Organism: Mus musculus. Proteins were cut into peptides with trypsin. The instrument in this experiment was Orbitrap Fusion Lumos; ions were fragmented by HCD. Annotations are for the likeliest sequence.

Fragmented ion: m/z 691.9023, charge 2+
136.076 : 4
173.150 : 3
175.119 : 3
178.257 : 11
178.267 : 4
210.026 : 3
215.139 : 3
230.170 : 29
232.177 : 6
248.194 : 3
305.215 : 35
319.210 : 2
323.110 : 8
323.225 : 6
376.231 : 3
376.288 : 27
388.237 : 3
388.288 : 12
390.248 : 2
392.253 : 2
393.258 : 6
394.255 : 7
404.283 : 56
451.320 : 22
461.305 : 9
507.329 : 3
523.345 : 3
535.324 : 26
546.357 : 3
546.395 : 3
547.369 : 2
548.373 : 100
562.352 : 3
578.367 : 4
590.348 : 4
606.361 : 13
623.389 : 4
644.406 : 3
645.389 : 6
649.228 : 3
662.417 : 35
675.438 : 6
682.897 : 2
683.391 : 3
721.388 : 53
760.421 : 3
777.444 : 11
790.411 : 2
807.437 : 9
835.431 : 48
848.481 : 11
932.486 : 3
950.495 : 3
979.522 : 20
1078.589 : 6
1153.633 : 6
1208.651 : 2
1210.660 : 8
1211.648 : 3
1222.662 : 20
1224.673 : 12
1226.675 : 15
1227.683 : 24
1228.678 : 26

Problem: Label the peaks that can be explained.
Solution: 548.373 is y2; 404.283 is b1; 721.388 is b4; 835.431 is b5; 305.215 is tag ion; 662.417 is y3; 376.288 is a1; 535.324 is b2; 451.320 is y1; 979.522 is y6; 606.361 is b3; 848.481 is y5; 777.444 is y4; 807.437 is a5; 645.389 is y3-NH3; 578.367 is a3; 644.406 is y3-H2O; 507.329 is a2; 683.391 is parent-NH3^2; 760.421 is y4-NH3; 932.486 is b6; 682.897 is parent-H2O^2

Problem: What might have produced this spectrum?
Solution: [+304.2071]-VMADNPK[+304.2071]
Confidence: confident, 99%

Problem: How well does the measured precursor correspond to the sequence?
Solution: m/z calculated: 691.9015. Resulting error: +1.1 ppm.

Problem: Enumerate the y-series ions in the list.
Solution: y1, y2, y3, y4, y5 and y6.

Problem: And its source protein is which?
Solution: Enoyl-CoA delta isomerase 1, mitochondrial (Eci1, P42125), residues 152 to 158.